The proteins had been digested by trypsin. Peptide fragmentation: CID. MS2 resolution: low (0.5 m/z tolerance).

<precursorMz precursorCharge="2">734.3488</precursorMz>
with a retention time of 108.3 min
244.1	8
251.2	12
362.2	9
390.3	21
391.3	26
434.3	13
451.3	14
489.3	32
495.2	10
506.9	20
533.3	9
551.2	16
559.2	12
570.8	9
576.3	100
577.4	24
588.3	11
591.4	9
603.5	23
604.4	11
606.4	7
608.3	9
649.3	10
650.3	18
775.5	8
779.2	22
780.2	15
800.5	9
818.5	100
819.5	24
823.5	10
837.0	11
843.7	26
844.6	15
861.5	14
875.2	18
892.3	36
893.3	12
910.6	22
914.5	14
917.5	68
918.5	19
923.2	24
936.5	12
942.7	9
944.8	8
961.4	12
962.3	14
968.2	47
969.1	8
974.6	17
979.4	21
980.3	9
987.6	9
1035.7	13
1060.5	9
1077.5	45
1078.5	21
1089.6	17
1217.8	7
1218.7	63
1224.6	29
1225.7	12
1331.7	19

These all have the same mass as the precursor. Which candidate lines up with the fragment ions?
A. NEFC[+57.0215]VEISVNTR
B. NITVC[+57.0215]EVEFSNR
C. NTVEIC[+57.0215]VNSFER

A. The b and y ion matches total 14 for A, 1 for B and 2 for C.

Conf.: 0.95
Peak assignments: 244.1 b2, 390.3 y3, 391.3 b3, 489.3 y4, 551.2 b4, 576.3 y5, 577.4 y5 M+1, 650.3 b5, 779.2 b6, 818.5 y7, 819.5 y7 M+1, 892.3 b7, 893.3 b7 M+1, 917.5 y8, 918.5 y8 M+1, 961.4 b8-H2O, 979.4 b8, 980.3 b8 M+1, 1060.5 b9-H2O or y9-NH3, 1077.5 y9, 1224.6 y10, 1225.7 y10 M+1